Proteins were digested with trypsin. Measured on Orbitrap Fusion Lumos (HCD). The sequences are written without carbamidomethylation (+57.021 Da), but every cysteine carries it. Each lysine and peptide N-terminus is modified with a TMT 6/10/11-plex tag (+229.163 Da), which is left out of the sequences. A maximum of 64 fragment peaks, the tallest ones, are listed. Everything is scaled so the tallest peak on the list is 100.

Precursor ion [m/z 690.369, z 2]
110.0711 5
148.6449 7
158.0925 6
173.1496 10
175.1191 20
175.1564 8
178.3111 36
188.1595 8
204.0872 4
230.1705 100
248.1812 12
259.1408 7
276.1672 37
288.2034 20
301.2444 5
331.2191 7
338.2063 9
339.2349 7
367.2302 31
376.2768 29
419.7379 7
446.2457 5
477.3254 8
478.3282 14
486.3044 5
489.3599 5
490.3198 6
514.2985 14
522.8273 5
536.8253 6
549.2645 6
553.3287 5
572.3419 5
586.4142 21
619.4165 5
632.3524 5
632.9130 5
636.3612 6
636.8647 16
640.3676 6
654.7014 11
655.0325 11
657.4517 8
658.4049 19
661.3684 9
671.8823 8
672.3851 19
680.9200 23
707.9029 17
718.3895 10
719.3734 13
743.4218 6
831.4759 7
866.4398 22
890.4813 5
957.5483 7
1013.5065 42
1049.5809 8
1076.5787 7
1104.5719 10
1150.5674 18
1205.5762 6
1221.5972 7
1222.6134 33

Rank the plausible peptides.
{"HFFGLGSETR": 0.99}

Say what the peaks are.
whole tag 230.1705
y9 1013.5065
y2 276.1672
b1 367.2302
y8 866.4398
y1 175.1191
b2 514.2985
y7 719.3734
b4 718.3895
b8 1104.5719
b3 661.3684
a1 339.2349
y2-NH3 259.1408
b5 831.4759
a8 1076.5787
y1-NH3 158.0925
y5 549.2645
a2 486.3044
imm(H) 110.0711

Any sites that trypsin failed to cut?
Missed cleavages: none.

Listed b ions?
b1, b2, b3, b4, b5 and b8.

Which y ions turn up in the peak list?
y1, y2, y5, y7, y8 and y9.

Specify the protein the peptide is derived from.
MtN19-like protein (Q9FLS7), residues 154 to 163; number of other genes with the same peptide: 4.